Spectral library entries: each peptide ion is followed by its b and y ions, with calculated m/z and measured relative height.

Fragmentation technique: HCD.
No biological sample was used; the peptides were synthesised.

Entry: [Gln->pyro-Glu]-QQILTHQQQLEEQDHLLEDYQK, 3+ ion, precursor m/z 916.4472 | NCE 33
147.1128|48 y1
240.0979|54 b2
275.1714|21 y2
353.1819|100 b3
416.7192|1 b7^2
438.2347|37 y3
466.2660|20 b4
480.7485|6 b8^2
523.2693|11 y8^2
544.7778|9 b9^2
553.2617|20 y4
567.3137|19 b5
580.7828|2 y9^2
601.3198|3 b10^2
644.8120|1 y10^2
682.3043|16 y5
704.3726|17 b6
709.3333|2 y11^2
730.3624|3 b12^2
773.8546|2 y12^2
795.3883|32 y6
832.4312|26 b7
894.4260|3 y14^2
908.4724|19 y7
920.4346|18 b15^2
960.4897|22 b8
976.9767|10 b16^2
1022.4846|3 y16^2
1033.5187|5 b17^2
1045.5312|13 y8
1088.5483|23 b9
1091.0140|5 y17^2
1098.0400|3 b18^2
1141.5378|3 y18^2
1155.5535|19 b19^2
1160.5582|7 y9
1201.6324|11 b10
1288.6168|3 y10
1330.6750|8 b11
1417.6594|5 y11
1459.7175|7 b12
1546.7020|4 y12
1702.8031|9 b14

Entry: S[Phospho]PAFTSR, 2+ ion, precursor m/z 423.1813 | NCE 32
175.1190|20 y1
262.1510|4 y2
265.0584|2 b2
336.0955|3 b3
339.6821|13 y6^2
363.1987|17 y3
510.2671|100 y4
581.3042|36 y5
678.3569|7 y6

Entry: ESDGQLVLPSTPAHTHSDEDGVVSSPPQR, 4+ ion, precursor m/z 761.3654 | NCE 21
249.1452|20 y4^2
292.6612|8 y5^2
336.1772|8 y6^2
385.7114|20 y7^2
400.2303|8 y3
497.2831|72 y4
517.1889|8 b5
584.3151|36 y5
630.2729|12 b6
671.3471|100 y6
725.3259|16 b21^3
729.3414|16 b7
734.3455|48 y21^3
755.3500|8 y14^2
758.3488|28 b22^3
770.4155|48 y7
772.0401|36 y22^3
791.3715|16 b23^3
805.0629|16 y23^3
820.3822|8 b24^3
842.4254|12 b8
842.7576|12 y24^3
879.4263|4 b17^2
958.4483|8 y18^2
1087.4852|16 b21^2
1101.0145|16 y21^2
1137.0194|44 b22^2
1186.5537|8 b23^2

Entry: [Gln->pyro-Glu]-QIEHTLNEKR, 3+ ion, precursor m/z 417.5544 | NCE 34
175.1190|94 y1
225.1234|16 b2
273.6534|8 y4^2
303.2139|90 y2
330.1954|13 y5^2
380.7192|21 y6^2
432.2565|82 y3
449.2487|31 y7^2
491.2249|48 b4
513.7700|7 y8^2
546.2994|100 y4
592.2725|73 b5
659.3835|35 y5
705.3566|7 b6
760.4312|60 y6

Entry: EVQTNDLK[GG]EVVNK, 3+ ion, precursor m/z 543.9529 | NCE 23
147.1128|8 y1
229.1183|15 b2
261.1557|15 y2
357.1768|2 b3
360.2242|18 y3
415.7402|53 y6^2
458.2245|2 b4
459.2926|17 y4
472.2822|13 y7^2
529.7957|16 y8^2
586.8171|31 y9^2
588.3351|56 y5
637.3409|100 y10^2
687.2944|4 b6
701.3702|51 y11^2
750.9045|4 y12^2
800.3785|3 b7
830.4730|8 y6
943.5571|3 y7

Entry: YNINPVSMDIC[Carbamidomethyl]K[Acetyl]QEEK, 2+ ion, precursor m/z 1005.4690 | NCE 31
278.1135|100 b2
391.1976|7 b3
505.2405|9 b4
703.3621|11 y5
753.3524|10 y12^2
863.3928|28 y6
976.4768|21 y7
1091.5038|24 y8
1309.5763|57 y10
1505.6974|52 y12
1619.7404|8 y13

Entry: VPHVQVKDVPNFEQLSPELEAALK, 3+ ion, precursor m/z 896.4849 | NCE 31
147.1128|16 y1
197.1284|18 b2
217.1315|3 b4^2
260.1969|16 y2
331.2340|13 y3
334.1874|29 b3
402.2711|31 y4
433.2558|15 b4
435.7502|19 y8^2
452.2560|7 b8^2
501.7902|3 b9^2
531.3137|19 y5
561.3143|24 b5
607.3380|4 b11^2
644.3978|16 y6
660.3828|18 b6
680.8723|6 b12^2
745.3936|16 b13^2
773.4404|6 y7
809.4229|13 b14^2
843.4409|9 y15^2
865.9648|10 b15^2
870.4931|100 y8
903.5047|26 b8
909.4809|9 b16^2
950.4885|3 y17^2
957.5251|96 y9
1002.5731|34 b9
1014.5360|9 y18^2
1022.5286|4 b18^2
1070.6093|46 y10
1198.6677|21 y11
1213.6688|6 b11
1214.6290|6 b22^2
1294.6896|4 y23^2
1327.7103|16 y12
1474.7788|6 y13
1685.8745|6 y15

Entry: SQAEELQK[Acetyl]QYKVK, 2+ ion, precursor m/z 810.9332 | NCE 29
147.1128|21 y1
216.0979|100 b2
246.1812|27 y2
287.1350|43 b3
374.2762|24 y3
416.1776|20 b4
482.2847|2 y7^2
537.3395|34 y4
538.8268|7 y8^2
545.2202|18 b5
603.3481|11 y9^2
658.3043|14 b6
665.3981|24 y5
667.8694|17 y10^2
703.3879|80 y11^2
767.4172|8 y12^2
786.3629|8 b7
835.5036|52 y6
956.4683|8 b8
963.5622|53 y7
1076.6462|48 y8
1084.5270|7 b9
1205.6888|55 y9
1247.5902|9 b10
1334.7314|37 y10
1405.7686|69 y11
1474.7537|12 b12

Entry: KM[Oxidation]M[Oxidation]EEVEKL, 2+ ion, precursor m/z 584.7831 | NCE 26
132.1019|4 y1
260.1969|40 y2
276.1376|3 b2
389.2395|10 y3
390.6670|1 b6^2
455.1883|1 b7^2
488.3079|7 y4
519.2357|9 b8^2
552.2156|4 b4
617.3505|3 y5
681.2582|15 b5
746.3931|2 y6
780.3267|44 b6
893.4285|9 y7
909.3693|100 b7
1037.4642|6 b8
1040.4639|23 y8

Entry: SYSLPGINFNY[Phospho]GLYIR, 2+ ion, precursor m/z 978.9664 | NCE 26
175.1190|2 y1
251.1026|5 b2
288.2030|1 y2
338.1347|10 b3
621.3719|2 y5
718.3770|2 b7
753.8607|100 y12^2
810.4027|10 y13^2
853.9187|1 y14^2
864.4016|2 y6
978.4445|7 y7
1125.5128|4 y8
1239.5558|14 y9
1352.6399|1 y10
1409.6614|3 y11
1506.7141|25 y12

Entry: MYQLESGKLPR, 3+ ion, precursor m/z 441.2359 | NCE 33
175.1190|22 y1
257.1790|3 y4^2
272.1717|75 y2
285.6897|9 y5^2
295.1111|12 b2
329.2057|48 y6^2
385.2558|54 y3
393.7271|22 y7^2
423.1697|8 b3
450.2691|46 y8^2
513.3508|15 y4
514.2984|23 y9^2
570.3722|48 y5
595.8300|34 y10^2
657.4042|100 y6
786.4468|94 y7
899.5309|74 y8
1027.5895|3 y9

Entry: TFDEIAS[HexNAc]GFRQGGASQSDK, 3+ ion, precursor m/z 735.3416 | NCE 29
147.1128|11 y1
249.1234|28 b2
262.1397|11 y2
349.1718|16 y3
364.1503|21 b3
477.2303|4 y4
493.1929|33 b4
517.2547|2 y10^2
564.2624|10 y5
590.7889|4 y11^2
606.2770|9 b5
619.2996|14 y12^2
635.2995|2 y6
677.3141|6 b6
692.3210|5 y7
749.3424|8 y8
764.3553|6 y13^2
799.8739|15 y14^2
856.4159|5 y15^2
877.4010|100 y9
920.9372|5 y16^2
928.4265|5 b16^2
978.4507|21 y17^2
1033.5021|5 y10
1237.5920|8 y12

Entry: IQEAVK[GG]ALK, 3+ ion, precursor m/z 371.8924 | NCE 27
147.1128|100 y1
242.1499|74 b2
260.1969|78 y2
287.1896|7 y4^2
331.2340|86 y3
336.7238|10 y5^2
371.1925|41 b3
372.2423|11 y6^2
442.2296|39 b4
541.2980|12 b5
573.3719|91 y4
672.4403|22 y5
743.4774|27 y6